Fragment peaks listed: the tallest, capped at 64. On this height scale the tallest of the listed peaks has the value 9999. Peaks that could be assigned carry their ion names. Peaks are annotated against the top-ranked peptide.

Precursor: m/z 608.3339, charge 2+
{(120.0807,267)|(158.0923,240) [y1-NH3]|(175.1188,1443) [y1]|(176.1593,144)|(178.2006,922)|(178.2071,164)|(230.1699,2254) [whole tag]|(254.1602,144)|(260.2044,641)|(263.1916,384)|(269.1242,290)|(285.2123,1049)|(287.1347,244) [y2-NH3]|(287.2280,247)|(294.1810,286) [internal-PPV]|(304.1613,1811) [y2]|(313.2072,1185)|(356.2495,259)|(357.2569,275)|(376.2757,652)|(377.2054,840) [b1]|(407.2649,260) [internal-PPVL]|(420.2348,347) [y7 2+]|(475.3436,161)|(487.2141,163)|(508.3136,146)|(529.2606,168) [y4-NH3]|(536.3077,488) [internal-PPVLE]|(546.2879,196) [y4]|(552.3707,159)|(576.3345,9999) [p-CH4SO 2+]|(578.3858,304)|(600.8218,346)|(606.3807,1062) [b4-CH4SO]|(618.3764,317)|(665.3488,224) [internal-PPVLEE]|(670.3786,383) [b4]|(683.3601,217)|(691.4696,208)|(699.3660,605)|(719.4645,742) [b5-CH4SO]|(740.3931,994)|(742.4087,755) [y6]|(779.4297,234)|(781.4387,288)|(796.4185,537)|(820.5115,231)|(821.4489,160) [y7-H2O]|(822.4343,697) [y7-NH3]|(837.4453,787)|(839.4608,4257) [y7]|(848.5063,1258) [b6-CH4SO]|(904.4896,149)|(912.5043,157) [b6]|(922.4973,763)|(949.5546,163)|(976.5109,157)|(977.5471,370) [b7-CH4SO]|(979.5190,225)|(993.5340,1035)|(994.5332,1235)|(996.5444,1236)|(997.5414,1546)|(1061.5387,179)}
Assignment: (tmt)-M(ox)PPVLEER
Match probability: 0.99
Mods: a TMT 6/10/11-plex tag on the N-terminus and oxidation on M1; Molecular formula: C50[13C]4H91N12[15N]O16S; Calculated monoisotopic mass: 1214.6532 Da; Mass error: +0.0 ppm; Share of listed intensity explained: 60%; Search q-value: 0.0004; Protein match: Small ribosomal subunit protein mS22 (Mrps22, Q9CXW2); Organism: Mus musculus; Precursor neutral mass: 1214.653 Da; Order not fixed by the main ion series: P3-V4, L5-E6

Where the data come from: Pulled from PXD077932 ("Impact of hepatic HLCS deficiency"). The biological material was derived from Mus musculus. Conditions of this sample: run type: fraction series; material: liver; genotype: Hlcs floxed; time: 24 h fasted; tmt mix: eGFP-injected control and iCre-injected Hlcs liver knockout; fraction: 24. The enzyme used for digestion was trypsin. The peptide ions were fragmented by HCD; the mass spectrometer was Orbitrap Fusion Lumos.